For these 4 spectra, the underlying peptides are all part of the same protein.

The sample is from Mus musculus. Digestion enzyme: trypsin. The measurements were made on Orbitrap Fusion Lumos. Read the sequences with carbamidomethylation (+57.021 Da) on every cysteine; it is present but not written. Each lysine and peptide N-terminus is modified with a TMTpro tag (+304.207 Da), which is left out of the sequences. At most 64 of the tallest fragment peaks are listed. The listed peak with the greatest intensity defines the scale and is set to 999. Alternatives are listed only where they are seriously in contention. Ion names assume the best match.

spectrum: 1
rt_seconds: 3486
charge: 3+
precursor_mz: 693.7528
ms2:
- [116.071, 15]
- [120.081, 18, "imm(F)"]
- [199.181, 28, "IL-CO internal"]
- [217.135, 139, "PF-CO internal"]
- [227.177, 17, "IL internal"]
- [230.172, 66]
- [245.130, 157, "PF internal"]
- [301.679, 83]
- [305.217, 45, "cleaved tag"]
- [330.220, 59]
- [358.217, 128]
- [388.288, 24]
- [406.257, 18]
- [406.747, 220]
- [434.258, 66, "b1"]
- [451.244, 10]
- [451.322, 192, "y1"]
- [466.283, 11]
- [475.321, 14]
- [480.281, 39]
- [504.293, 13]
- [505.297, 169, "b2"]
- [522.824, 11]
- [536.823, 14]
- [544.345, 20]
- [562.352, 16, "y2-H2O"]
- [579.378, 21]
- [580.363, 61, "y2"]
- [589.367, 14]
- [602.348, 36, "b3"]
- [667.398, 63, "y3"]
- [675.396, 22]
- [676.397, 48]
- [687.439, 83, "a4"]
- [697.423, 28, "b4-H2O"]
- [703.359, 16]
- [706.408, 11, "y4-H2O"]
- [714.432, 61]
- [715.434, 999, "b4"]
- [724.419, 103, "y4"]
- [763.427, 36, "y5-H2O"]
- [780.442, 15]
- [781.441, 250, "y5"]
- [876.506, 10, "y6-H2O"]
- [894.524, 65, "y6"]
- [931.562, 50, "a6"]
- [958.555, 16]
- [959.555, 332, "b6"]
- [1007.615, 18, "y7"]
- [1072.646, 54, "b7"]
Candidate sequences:
1. EAPLPFILLGGSEK	high, 99%

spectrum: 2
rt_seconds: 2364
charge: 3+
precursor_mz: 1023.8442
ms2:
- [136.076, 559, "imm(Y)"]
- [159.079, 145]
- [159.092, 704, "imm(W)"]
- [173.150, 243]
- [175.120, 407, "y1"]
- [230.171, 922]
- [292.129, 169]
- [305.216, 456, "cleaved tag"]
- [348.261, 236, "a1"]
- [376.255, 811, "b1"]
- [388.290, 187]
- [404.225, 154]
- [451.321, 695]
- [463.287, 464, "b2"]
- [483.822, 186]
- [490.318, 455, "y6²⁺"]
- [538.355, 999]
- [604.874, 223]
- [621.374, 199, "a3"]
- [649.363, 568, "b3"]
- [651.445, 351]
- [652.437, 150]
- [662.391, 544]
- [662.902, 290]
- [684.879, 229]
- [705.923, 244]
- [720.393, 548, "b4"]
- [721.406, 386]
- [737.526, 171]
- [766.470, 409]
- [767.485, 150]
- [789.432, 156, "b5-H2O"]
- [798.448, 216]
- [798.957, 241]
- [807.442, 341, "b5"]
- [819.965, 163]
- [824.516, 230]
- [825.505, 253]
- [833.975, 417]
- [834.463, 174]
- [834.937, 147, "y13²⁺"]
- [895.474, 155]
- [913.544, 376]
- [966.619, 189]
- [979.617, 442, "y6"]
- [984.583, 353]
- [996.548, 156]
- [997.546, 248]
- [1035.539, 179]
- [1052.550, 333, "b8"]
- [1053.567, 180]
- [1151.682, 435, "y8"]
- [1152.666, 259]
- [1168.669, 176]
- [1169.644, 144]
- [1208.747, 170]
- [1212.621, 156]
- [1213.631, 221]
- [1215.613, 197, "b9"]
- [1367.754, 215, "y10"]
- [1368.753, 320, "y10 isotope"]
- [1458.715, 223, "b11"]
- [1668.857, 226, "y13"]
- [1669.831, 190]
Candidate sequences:
1. ASWASSTGYWGEDSEGDTGTIKR	high, 99%
Likely interfering peptide: KQTIENSQGAYQEAFDISK/3 at m/z 1023.89, with 451.321 y1, 538.355 y2, 651.445 y3, 766.470 y4, 913.544 y5, 984.583 y6

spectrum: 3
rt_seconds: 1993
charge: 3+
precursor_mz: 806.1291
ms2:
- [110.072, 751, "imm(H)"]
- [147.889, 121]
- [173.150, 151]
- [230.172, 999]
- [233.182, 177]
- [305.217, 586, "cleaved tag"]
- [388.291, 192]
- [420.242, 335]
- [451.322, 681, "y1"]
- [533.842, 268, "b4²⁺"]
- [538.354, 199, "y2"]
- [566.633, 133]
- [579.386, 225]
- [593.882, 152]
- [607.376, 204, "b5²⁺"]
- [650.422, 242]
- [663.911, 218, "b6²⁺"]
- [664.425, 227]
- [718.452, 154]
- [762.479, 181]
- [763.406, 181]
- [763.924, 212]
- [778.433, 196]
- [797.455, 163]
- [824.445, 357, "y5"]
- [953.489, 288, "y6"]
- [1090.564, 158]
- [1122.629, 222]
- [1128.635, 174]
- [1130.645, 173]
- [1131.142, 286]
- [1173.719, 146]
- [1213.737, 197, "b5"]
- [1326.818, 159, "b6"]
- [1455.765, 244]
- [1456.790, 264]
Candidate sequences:
1. KDLTFLHEGNDSK	high, 98%

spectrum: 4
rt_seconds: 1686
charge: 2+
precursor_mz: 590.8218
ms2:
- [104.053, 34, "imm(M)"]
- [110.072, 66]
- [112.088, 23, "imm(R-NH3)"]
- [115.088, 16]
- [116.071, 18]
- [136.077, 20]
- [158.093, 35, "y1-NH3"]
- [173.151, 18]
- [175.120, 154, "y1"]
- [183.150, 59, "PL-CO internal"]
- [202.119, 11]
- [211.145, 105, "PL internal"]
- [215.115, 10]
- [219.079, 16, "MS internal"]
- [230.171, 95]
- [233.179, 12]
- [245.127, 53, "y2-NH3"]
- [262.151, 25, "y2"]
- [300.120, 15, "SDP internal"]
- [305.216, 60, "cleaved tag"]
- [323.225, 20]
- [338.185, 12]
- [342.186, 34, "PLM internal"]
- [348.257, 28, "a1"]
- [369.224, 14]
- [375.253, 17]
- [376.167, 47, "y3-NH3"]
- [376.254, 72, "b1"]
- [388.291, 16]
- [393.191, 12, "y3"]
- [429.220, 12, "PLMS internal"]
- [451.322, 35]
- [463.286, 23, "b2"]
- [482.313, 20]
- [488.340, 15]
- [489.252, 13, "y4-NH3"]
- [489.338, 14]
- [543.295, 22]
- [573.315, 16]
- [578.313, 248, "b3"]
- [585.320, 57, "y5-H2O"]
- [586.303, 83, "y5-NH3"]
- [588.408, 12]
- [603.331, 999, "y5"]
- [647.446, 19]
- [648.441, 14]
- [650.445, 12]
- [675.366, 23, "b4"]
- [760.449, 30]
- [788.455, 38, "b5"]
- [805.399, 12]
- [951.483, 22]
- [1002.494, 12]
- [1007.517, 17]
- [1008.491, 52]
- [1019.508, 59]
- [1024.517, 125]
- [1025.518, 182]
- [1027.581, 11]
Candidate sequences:
1. ASDPLMSR	high, 99%

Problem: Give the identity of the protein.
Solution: Rap guanine nucleotide exchange factor 2 (Rapgef2, Q8CHG7).

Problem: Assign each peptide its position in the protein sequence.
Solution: ASDPLMSR (97-104), EAPLPFILLGGSEK (394-407), KDLTFLHEGNDSK (875-887), ASWASSTGYWGEDSEGDTGTIKR (1323-1345).

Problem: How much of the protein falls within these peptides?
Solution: 58 of its 1496 residues (4%).